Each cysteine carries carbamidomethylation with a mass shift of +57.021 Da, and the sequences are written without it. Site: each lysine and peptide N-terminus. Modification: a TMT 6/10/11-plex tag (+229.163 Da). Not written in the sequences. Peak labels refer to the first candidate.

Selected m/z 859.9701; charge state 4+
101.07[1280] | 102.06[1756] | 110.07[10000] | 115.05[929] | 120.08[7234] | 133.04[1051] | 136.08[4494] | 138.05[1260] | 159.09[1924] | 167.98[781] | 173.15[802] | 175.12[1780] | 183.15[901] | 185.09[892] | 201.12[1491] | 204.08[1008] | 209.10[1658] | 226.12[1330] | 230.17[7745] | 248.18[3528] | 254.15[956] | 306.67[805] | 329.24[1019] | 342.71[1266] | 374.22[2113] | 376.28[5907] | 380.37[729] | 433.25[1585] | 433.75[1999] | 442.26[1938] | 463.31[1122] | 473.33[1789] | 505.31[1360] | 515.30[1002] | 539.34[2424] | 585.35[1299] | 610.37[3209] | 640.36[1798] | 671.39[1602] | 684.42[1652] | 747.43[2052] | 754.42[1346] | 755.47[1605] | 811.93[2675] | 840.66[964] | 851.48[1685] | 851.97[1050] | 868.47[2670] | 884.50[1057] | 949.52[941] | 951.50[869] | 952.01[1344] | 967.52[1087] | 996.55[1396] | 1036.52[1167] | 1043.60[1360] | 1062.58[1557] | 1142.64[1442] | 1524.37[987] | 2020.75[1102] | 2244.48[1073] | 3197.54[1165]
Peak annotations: y1 = 376.28, y2 = 539.34, y3 = 610.37, y4 = 747.43, y4 2+ = 374.22, y7 = 1062.58, b1 = 329.24, b3 = 515.30, b10 = 1142.64, b11 2+ = 640.36, b13 2+ = 754.42, b14 2+ = 811.93, b15 2+ = 868.47, b17-H2O 2+ = 951.50, imm. H = 110.07, imm. Y = 136.08, intact tag = 230.17, b17-H2O 2+ isotope = 952.01
Top hit: VADALTTAVAHLDDLPSALSALSDLHAYK - 0.90
PTMs: only the fixed ones; Share of listed intensity explained: 45%; Bonds covered: 12 of 28; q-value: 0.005; From protein: Hemoglobin subunit alpha1 (HBQ1, A0A5B8JID5); Location: 63-91; Taxon: Canis lupus; Measured neutral mass: 3435.851 Da; Stretches of unproven order: A2-D3, A4-A10, L12-D13, P16-L22, S23-L25

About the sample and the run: Derived from Canis lupus familiaris. The sample: material: cerebrospinal fluid; multiplexed groups: intervertebral disc herniation and healthy control, with pooled internal standard. The digesting enzyme was trypsin. These spectra were measured on Q Exactive Plus.